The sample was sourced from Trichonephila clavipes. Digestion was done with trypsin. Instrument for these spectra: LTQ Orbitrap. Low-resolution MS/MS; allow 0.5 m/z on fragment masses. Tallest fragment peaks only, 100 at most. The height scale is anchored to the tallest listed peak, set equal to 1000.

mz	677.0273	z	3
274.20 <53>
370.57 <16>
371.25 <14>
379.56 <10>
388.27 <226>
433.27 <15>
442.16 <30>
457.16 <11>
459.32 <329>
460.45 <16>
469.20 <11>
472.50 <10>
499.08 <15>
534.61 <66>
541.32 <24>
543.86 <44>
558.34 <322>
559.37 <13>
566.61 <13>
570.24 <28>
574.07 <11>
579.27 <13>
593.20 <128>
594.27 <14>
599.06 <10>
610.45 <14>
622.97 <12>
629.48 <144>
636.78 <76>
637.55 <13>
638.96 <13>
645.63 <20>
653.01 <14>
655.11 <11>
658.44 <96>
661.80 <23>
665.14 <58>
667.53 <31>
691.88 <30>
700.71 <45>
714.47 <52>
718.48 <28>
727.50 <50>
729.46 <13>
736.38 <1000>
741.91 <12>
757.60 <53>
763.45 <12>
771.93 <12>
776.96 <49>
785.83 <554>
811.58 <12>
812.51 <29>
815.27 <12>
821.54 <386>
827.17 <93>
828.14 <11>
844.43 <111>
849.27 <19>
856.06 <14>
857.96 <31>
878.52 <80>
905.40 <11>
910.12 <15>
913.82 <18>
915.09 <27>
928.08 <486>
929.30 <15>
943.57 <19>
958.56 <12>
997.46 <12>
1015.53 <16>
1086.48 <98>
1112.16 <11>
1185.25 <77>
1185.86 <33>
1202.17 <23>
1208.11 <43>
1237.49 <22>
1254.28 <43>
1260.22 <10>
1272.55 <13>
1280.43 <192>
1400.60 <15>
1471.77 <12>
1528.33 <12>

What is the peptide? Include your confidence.
ISGGPSSQITSAVSQAVANVR
Conf.: very strong, 99%
Close rivals: nothing close

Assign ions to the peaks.
274.20 [y2], 388.27 [y3], 459.32 [y4], 558.34 [y5], 629.48 [y6], 844.43 [y8], 658.44 [y13^2], 857.96 [y17^2], 915.09 [y19^2], 714.47 [b8], 1086.48 [b12], 543.86 [b12^2], 636.78 [b14^2], 736.38 [b16^2], 785.83 [b17^2], 821.54 [b18^2], 878.52 [b19^2], 928.08 [b20^2], 442.16 [y4-NH3], 541.32 [y5-NH3], 691.88 [b15-H2O^2], 727.50 [b16-H2O^2], 776.96 [b17-H2O^2], 812.51 [b18-H2O^2], 593.20 [b13^2 or y12-H2O^2], 460.45 [y4+i], 559.37 [y5+i]

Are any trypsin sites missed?
None were missed.

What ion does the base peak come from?
mz=736.38; ion=b16^2; description=the first 16 residues (ISGGPSSQITSAVSQA), charge 2+